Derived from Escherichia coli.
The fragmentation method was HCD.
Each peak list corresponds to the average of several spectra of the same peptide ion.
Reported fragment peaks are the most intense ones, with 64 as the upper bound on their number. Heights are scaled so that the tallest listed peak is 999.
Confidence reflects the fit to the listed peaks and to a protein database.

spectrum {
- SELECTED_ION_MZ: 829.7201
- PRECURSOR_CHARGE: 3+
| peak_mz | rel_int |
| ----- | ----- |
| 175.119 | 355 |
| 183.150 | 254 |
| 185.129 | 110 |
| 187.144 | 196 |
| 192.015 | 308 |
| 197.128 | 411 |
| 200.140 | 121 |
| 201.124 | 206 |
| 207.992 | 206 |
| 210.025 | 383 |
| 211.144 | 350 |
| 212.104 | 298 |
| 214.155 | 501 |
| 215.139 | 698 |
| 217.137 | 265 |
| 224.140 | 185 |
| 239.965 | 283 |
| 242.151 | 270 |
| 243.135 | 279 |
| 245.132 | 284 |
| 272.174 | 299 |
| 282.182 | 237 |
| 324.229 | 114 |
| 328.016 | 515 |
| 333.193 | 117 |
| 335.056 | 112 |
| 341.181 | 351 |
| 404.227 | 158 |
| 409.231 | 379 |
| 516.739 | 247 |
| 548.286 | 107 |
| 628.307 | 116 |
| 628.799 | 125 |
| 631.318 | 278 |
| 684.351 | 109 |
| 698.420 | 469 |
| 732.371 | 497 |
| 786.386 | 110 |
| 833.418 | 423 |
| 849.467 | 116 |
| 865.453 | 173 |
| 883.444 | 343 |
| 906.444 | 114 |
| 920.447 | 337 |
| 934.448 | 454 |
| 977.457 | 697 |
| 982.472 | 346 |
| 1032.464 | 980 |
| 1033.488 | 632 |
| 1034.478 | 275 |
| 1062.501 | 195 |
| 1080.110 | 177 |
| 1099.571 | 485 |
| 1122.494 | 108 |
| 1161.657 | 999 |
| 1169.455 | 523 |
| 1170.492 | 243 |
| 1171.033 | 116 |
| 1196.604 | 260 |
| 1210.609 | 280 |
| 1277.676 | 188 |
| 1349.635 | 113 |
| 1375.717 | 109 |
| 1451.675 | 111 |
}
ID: IPLLQNGTFDFEC[Dioxidation]GSTTNNVER [0.90]
Elemental formula: C105H163N29O39S; Explained intensity: 20%; Protein match: Glutamate/aspartate import solute-binding protein (gltI, P37902); Residues: 99-120; Residues the ladder does not order: I1-P2, L4-D10, F11-E12, N18-E21
Explained peaks:
* 175.119 = y1
* 183.150 = a2
* 211.144 = b2
* 324.229 = b3
* 631.318 = y5
* 732.371 = y6
* 833.418 = y7
* 920.447 = y8
* 977.457 = y9
* 1099.571 = b10
* 1375.717 = b12